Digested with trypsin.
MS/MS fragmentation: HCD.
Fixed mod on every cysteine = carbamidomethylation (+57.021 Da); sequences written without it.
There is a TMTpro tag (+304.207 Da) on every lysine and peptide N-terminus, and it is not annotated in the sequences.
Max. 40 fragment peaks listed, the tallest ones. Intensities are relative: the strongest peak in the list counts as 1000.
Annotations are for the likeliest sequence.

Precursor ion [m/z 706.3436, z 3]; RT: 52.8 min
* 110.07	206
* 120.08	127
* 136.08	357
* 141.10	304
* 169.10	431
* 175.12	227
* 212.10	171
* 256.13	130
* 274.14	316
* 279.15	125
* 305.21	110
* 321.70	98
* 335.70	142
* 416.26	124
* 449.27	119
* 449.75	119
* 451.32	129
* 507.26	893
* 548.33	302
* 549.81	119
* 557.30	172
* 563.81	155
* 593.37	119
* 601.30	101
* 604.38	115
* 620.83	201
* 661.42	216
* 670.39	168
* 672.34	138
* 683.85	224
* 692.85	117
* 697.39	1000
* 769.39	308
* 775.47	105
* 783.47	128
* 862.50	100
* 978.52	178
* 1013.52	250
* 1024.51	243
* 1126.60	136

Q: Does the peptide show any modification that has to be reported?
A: None.

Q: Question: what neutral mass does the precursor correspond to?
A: 2116.009 Da. Working: subtract the proton mass 1.00728 from the m/z, then multiply by 3.

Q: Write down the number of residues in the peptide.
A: 17 residues long.

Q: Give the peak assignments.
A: 110.07: immonium H, 141.10: PA-CO internal, 169.10: PA internal, 256.13: y3-H2O+, 274.14: y3+, 279.15: b2++, 305.21: cleaved tag, 335.70: b3++, 449.75: b5++, 507.26: b6++, 557.30: b2+, 563.81: b7++, 620.83: b8++, 683.85: b10-H2O++, 692.85: b10++, 769.39: b12-NH3++, 783.47: b4+, 1013.52: b6+, 1126.60: b7+

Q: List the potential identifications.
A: HDIIDDINSGAVECPAS
Confidence: 99%

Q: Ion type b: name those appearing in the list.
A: b2, b3, b4, b5, b6, b7, b8 and b10.

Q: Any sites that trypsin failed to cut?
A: Zero.

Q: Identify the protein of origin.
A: Large ribosomal subunit protein uL11 (RPL12, P30050), residues 149 to 165.

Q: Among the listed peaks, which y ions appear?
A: y3.